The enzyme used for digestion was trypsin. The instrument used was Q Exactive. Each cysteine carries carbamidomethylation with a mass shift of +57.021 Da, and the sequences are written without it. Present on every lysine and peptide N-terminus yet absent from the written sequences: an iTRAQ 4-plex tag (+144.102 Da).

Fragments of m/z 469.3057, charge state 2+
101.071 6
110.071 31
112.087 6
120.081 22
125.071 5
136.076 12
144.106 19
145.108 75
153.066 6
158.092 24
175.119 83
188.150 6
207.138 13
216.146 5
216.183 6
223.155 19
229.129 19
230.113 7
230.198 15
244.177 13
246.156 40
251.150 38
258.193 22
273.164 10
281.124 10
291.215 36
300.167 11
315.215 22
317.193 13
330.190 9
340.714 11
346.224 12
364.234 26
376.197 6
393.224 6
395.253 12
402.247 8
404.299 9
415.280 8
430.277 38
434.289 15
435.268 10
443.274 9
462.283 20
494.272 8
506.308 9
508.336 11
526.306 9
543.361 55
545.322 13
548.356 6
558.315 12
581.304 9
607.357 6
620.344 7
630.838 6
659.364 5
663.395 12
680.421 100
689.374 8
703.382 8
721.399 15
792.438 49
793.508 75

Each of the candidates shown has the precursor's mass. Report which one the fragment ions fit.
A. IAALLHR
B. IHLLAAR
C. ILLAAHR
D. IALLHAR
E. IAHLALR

B, that is, IHLLAAR. Counting the matched b and y ions gives 4 for A, 10 for B, 4 for C, 5 for D and 4 for E.

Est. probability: 0.99
Peaks accounted for: 680.42 is y6 | 175.12 is y1 | 145.11 is tag ion | 543.36 is y5 | 246.16 is y2 | 251.15 is HL internal | 430.28 is y4 | 110.07 is imm H | 364.23 is HLL internal | 158.09 is y1-NH3 | 258.19 is b1 | 229.13 is y2-NH3 | 223.16 is HL-CO internal | 230.20 is a1 | 317.19 is y3 | 395.25 is b2 | 663.40 is y6-NH3 | 340.71 is y6++ | 508.34 is b3 | 300.17 is y3-NH3 | 435.27 is HLLA internal | 112.09 is imm R-NH3